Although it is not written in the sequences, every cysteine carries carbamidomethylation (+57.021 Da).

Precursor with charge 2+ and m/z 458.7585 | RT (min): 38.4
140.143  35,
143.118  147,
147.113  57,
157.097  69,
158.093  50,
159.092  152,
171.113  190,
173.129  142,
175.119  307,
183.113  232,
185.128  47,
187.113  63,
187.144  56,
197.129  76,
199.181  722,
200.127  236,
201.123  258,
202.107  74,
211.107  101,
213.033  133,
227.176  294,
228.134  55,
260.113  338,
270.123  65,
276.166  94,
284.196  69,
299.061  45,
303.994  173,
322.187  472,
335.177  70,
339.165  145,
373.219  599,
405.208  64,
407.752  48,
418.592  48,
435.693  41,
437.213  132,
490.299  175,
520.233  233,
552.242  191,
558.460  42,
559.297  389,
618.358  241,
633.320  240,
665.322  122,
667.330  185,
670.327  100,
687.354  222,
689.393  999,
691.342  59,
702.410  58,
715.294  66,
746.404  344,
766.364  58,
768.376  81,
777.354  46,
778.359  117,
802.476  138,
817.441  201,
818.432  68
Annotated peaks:
* 175.119 = y1 +R
* 276.166 = y2 +T
* 405.208 = y3 +E
* 520.233 = y4 +D
* 633.320 = y5 +I
* 746.404 = y6 +L
* 817.441 = y7 +A
* 171.113 = b2 +VA
* 284.196 = b3 +L
* 158.093 = y1-NH3
* 143.118 = a2
ID: VALIDETR (confidence 0.99)
Modified residues: none; Theoretical neutral mass: 915.5025 Da; Error: -0.1 ppm; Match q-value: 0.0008

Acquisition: The sample was obtained from Danio rerio. Outer segments isolated from dissected retinae, sucrose gradient enrichment, iST kit digestion (trypsin), iRT spike-in; nanoLC C18 (M-Class) on Q Exactive HF-X, DDA top20 HCD, label-free quantification. Sample conditions: material: photoreceptor outer segments (retina); genotype: bbs1 knockout; time: adult, 5 months; extract: sucrose gradient enriched outer segments. The protein sample was treated with trypsin for digestion. Which fragmentation method? HCD.